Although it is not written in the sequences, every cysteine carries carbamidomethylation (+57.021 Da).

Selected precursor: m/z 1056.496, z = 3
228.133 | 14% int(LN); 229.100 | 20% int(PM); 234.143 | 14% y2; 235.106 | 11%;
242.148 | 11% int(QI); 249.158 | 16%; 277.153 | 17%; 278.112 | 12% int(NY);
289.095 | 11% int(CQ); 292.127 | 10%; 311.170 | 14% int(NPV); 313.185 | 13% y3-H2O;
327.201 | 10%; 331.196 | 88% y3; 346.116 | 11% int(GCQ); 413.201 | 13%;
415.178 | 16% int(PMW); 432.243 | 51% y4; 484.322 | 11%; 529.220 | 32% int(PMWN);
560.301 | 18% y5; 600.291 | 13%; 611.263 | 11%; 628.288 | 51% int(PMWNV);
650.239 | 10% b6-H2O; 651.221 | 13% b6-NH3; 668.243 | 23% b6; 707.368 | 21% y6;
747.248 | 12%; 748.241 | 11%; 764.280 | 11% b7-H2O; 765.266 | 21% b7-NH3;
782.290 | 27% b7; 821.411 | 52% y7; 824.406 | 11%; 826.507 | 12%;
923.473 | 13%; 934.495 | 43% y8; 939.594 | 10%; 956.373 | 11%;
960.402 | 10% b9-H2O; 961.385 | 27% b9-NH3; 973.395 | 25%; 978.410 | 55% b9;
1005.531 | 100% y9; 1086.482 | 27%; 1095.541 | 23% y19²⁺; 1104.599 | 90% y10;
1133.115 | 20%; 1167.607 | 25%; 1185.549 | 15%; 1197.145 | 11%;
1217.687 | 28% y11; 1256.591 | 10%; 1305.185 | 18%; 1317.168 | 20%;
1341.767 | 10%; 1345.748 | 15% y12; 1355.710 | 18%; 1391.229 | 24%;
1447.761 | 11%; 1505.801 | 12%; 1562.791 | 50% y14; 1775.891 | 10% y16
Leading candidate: TDSSNYNPVPMWNVGCQIVALNFQTPSK, probability 0.90
Mods: only the fixed ones; Theoretical neutral mass: 3166.4852 Da; Explained intensity: 70%; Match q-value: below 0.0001; Taxon: Sparus aurata; Order not fixed by the main ion series: T1-Y6, P8-V9, P10-W12, N13-V14, G15-C16, S27-K28

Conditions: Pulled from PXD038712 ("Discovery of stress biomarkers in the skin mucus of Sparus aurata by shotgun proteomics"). The biological material was derived from Sparus aurata. Experimental condition: material: skin mucus; treatment: hypoxia. Digestion: trypsin. Instrument for these spectra: Q Exactive.